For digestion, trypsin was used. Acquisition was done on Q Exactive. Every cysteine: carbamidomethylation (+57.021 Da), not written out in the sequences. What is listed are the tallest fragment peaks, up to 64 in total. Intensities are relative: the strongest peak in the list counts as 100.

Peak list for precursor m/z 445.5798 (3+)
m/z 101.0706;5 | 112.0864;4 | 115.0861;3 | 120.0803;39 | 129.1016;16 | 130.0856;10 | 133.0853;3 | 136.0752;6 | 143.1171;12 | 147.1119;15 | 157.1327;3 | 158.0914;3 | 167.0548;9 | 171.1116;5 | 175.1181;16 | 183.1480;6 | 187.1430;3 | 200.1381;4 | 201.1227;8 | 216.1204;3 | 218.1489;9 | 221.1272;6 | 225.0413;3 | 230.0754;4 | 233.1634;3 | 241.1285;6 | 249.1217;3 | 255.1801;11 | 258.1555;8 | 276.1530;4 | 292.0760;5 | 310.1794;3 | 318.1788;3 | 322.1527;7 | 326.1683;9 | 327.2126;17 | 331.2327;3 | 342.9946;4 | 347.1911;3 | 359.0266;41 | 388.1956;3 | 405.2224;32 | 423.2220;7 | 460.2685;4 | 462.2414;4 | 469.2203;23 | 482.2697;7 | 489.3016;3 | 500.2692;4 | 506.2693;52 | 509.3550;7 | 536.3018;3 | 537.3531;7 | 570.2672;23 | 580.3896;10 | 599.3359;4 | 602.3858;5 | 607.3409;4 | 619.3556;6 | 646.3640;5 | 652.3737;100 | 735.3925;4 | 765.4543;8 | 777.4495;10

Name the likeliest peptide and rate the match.
GLRPLDITFM(ox)R 0.99

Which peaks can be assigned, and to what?
b6 at 652.3737, y4-CH4SO at 506.2693, Imm-F at 120.0803, y3-CH4SO at 405.2224, y4 at 570.2672, y3 at 469.2203, b3 at 327.2126, y1 at 175.1181, a2 at 143.1171, internal-PLD at 326.1683, y2-CH4SO at 258.1555, b7 at 765.4543, internal-RPLD at 482.2697, b5 at 537.3531, y2 at 322.1527, a5 at 509.3550, y5-CH4SO at 619.3556, b2 at 171.1116, Imm-R-NH3 at 112.0864, b6-NH3^2+ at 318.1788, y1-NH3 at 158.0914